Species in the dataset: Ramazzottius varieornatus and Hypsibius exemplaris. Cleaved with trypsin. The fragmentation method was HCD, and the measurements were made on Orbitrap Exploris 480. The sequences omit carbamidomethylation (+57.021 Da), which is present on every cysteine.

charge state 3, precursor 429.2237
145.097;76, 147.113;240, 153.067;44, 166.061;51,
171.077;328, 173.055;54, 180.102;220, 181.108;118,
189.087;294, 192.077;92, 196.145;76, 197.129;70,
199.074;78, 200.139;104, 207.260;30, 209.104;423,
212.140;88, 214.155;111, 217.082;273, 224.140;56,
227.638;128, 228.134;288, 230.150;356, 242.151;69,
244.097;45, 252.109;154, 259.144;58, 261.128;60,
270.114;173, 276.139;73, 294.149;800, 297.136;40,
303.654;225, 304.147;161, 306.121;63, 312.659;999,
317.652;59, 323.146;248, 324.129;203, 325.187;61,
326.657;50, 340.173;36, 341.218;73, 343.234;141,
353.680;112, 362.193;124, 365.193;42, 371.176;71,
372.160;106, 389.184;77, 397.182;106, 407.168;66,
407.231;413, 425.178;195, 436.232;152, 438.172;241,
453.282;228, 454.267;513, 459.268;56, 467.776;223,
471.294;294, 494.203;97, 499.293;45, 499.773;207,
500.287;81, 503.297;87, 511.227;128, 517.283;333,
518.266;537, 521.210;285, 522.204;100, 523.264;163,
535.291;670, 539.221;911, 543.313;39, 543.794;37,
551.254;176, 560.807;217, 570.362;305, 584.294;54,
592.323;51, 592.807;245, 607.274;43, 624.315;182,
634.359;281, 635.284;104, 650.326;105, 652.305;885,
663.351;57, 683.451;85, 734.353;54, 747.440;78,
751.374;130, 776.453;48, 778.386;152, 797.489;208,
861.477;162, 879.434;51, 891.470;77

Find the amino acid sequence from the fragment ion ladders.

The 3+ precursor ion, m/z 429.2237, has neutral mass 1284.649 Da.

In the y series, reading runs from the C-terminus and begins at water plus a proton (19.018):
y1 147.113: +128.095 = K
y2 294.149: +147.036 = M(+15.99)
y3 407.231: +113.082 = L/I
y4 535.291: +128.060 = Q
y5 634.359: +99.068 = V
y6 747.440: +113.081 = L/I
From the final y ion to the whole peptide (MH+): 538.22 = an unread stretch

b ions, from the N-terminus, starting at a proton (1.007):
b2 217.082: +216.075 = maybe D + T, or E + S; order not shown
b4 425.178: +208.096 = maybe A + H; order not shown
b5 539.221: +114.043 = N
b6 652.305: +113.084 = L/I
b7 751.374: +99.069 = V
b8 879.434: +128.060 = Q
(MH+ - H2O) less the final b ion: 388.21 = an unread stretch

What the steps support is <216.075><208.096>NLVQLM[+15.9949]K; they leave the rest open. Read L as L or I.

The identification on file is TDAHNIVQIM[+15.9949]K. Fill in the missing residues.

216.075 Da is TD, whose residues add up to 216.075.
208.096 Da is AH, whose residues add up to 208.096.
The whole peptide comes to 1284.650 Da, against 1284.649 measured.

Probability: 99%
Peak assignments:
ion	m/z
b5	539.221
b6	652.305
y2	294.149
y4	535.291
y4-NH3	518.266
int AH	209.104
y3	407.231
y2-CH4SO	230.150
y4-H2O	517.283
y5-CH4SO	570.362
y4-CH4SO	471.294
a2	189.087
int NI	228.134
b5-H2O	521.210
y5	634.359
b2	217.082
int AHN	323.146
y10++	592.807
int DAHN	438.172
y1	147.113
y8-CH4SO++	467.776
y10-CH4SO++	560.807
y7-CH4SO	797.489
y8++	499.773
int DAH	324.129
b4	425.178
b5++	270.114
int HN	252.109
int AHNI	436.232
y3-CH4SO	343.234
b7	751.374
a5	511.227
int AH-CO	181.108
int QI-CO	214.155
a4	397.182
int NI-CO	200.139
b6-NH3	635.284
b2-H2O	199.074
y6	747.440
int QIM[+15.9949]	389.184
y2-H2O	276.139
int IVQ	341.218
int QI	242.151
b4-H2O	407.168
int IM[+15.9949]	261.128
b6-H2O++	317.652
y10-NH3++	584.294
b7-NH3	734.353
b8	879.434
b6++	326.657
int HNI	365.193